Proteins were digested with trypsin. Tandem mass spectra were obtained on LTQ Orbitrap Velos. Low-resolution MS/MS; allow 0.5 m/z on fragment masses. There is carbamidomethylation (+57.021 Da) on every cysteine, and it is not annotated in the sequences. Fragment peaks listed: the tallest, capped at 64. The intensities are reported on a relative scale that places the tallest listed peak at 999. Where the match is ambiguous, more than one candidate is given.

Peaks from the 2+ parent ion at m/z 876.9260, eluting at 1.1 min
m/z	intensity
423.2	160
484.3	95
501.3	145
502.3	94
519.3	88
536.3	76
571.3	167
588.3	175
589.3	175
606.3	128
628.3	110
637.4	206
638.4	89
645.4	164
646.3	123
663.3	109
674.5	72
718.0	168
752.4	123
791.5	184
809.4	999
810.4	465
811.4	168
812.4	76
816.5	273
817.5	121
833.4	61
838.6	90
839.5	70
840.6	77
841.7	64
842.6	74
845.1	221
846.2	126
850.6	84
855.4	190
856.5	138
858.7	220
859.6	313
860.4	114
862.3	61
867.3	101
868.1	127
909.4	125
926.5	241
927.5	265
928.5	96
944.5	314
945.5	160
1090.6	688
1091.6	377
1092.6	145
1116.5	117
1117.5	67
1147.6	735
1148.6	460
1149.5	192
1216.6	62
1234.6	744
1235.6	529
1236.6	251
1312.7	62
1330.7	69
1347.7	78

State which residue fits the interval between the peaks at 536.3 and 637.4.
A residue mass of 101.0, that of threonine (T), matches the observed gap of 101.1.

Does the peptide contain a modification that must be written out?
Modified: yes (oxidation on M16).

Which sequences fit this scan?
GNFSLSGPLAGDTLTM[Oxidation]R [99%]

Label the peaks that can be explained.
423.2 → y3+ +TM[Oxidation]R
536.3 → y4+ +L
637.4 → y5+ +T
752.4 → y6+ +D
809.4 → y7+ +G
1090.6 → y10+ +PLA
1147.6 → y11+ +G
1234.6 → y12+ +S
1347.7 → y13+ +L
674.5 → y13++
718.0 → y14++ +S
791.5 → y15++ +F
519.3 → b5+
606.3 → b6+ +S
663.3 → b7+ +G
944.5 → b10+ +PLA
1116.5 → b12+ +GD
1216.6 → y12-H2O+
501.3 → b5-H2O+
588.3 → b6-H2O+
645.4 → b7-H2O+
855.4 → b9-H2O+
926.5 → b10-H2O+
927.5 → b10-NH3+
1312.7 → b14-H2O+
868.1 → p-H2O++
638.4 → y5+ isotope
810.4 → y7+ isotope
928.5 → b10-NH3+ isotope
945.5 → b10+ isotope
1091.6 → y10+ isotope
1117.5 → b12+ isotope
1148.6 → y11+ isotope
1235.6 → y12+ isotope